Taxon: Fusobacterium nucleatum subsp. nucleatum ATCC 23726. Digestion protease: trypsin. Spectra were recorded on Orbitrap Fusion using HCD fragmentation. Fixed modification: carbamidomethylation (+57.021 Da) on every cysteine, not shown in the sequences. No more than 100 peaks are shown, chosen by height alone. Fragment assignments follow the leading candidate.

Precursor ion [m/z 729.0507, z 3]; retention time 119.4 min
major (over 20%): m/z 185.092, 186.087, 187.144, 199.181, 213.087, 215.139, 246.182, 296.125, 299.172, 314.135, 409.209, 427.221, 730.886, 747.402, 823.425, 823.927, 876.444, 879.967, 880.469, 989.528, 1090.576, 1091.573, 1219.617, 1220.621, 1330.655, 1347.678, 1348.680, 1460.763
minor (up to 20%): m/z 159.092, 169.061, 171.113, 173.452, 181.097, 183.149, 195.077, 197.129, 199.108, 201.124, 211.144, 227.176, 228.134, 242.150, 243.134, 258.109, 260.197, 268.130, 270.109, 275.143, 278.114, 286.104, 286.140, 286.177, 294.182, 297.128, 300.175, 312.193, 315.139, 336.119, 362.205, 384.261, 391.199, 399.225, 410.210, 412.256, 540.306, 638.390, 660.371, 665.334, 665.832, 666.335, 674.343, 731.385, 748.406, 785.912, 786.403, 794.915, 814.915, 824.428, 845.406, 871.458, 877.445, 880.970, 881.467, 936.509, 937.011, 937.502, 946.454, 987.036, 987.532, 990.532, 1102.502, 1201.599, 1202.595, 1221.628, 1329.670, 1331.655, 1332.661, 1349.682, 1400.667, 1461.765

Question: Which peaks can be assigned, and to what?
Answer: 246.182 (y2), 660.371 (y5), 747.402 (y6), 876.444 (y7), 989.528 (y8), 1090.576 (y9), 1219.617 (y10), 1347.678 (y11), 674.343 (y11++), 1460.763 (y12), 730.886 (y12++), 794.915 (y13++), 823.425 (y14++), 879.967 (y15++), 936.509 (y16++), 987.036 (y17++), 213.087 (b2), 314.135 (b3), 427.221 (b4), 540.306 (b5), 1201.599 (y10-H2O), 1329.670 (y11-H2O), 1330.655 (y11-NH3), 665.334 (y11-H2O++), 665.832 (y11-NH3++), 785.912 (y13-H2O++), 786.403 (y13-NH3++), 814.915 (y14-NH3++), 871.458 (y15-NH3++), 195.077 (b2-H2O), 296.125 (b3-H2O), 409.209 (b4-H2O), 185.092 (a2), 286.140 (a3), 399.225 (a4), 171.113 (int(LG)), 181.097 (int(PT-H2O)), 186.087 (int(GQ)), 187.144 (int(TL-CO)), 197.129 (int(TL-H2O)), 199.108 (int(PT)), 199.181 (int(LL-CO)), 215.139 (int(TL)), 227.176 (int(LL)), 242.150 (int(QI)), 243.134 (int(IE)), 258.109 (int(QE)), 294.182 (int(PTL-H2O)), 299.172 (int(LGQ)), 312.193 (int(PTL)), 412.256 (int(LLGQ)), 297.128 (b3-H2O M+1), 300.175 (int(LGQ) M+1), 315.139 (b3 M+1), 410.210 (b4-H2O M+1), 666.335 (y11-NH3++ M+1), 731.385 (y12++ M+1), 748.406 (y6 M+1), 823.927 (y14++ M+1), 824.428 (y14++ M+2), 877.445 (y7 M+1), 880.469 (y15++ M+1), 880.970 (y15++ M+2), 881.467 (y15++ M+3), 937.011 (y16++ M+1), 987.532 (y17++ M+1), 990.532 (y8 M+1), 1091.573 (y9 M+1), 1202.595 (y10-H2O M+1), 1220.621 (y10 M+1), 1221.628 (y10 M+2), 1331.655 (y11-NH3 M+1), 1332.661 (y11-NH3 M+2), 1348.680 (y11 M+1), 1349.682 (y11 M+2), 1461.765 (y12 M+1)

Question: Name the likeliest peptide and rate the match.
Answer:
1) DPTLLGQIQETIESREEVK (confidence 99%)

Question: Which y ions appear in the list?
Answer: y2, y5, y6, y7, y8, y9, y10, y11, y12, y13, y14, y15, y16 and y17.